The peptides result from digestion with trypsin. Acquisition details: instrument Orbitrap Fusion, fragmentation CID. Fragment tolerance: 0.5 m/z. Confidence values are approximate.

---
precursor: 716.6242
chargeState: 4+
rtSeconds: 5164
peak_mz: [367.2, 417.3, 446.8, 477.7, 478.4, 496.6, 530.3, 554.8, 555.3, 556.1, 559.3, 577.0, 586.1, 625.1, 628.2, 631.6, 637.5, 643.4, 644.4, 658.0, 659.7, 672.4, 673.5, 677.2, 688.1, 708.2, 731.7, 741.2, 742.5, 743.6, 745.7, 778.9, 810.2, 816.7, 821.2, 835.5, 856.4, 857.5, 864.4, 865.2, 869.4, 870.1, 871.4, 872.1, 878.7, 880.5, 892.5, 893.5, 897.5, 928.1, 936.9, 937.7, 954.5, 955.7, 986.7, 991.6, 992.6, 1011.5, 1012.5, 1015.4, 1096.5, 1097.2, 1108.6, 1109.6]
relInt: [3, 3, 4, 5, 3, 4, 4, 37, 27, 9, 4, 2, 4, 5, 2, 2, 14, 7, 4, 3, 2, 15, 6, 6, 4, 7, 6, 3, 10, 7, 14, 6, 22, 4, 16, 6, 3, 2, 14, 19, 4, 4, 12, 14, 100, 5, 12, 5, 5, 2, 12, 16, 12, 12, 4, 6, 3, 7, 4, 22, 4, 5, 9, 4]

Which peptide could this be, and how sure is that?
[TMT6plex]-MPTIYGVMTHEEHPGPDVLLLER, probability 0.99

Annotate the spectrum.
417.3 is y3 +LER; 530.3 is y4 +L; 643.4 is y5 +L; 742.5 is y6 +V; 954.5 is y8 +PD; 1011.5 is y9 +G; 1108.6 is y10 +P; 554.8 is y10^2+; 821.2 is y14^2+; 871.4 is y15^2+ +T; 936.9 is y16^2+ +M; 1015.4 is y18^2+ +GV; 1096.5 is y19^2+ +Y; 559.3 is b3 +[TMT6plex]-MPT; 672.4 is b4 +I; 835.5 is b5 +Y; 892.5 is b6 +G; 991.6 is b7 +V; 745.7 is b11^2+; 810.2 is b12^2+ +E; 878.7 is b13^2+ +H; 637.5 is b15^3+ +PG; 673.5 is b4 isotope; 893.5 is b6 isotope; 992.6 is b7 isotope; 1012.5 is y9 isotope; 1109.6 is y10 isotope

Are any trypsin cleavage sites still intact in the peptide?
No, none.

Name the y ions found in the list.
y3, y4, y5, y6, y8, y9, y10, y14, y15, y16, y18 and y19.

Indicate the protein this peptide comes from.
Uncharacterized protein YcbJ (ycbJ, P0AB04), residues 72 to 94.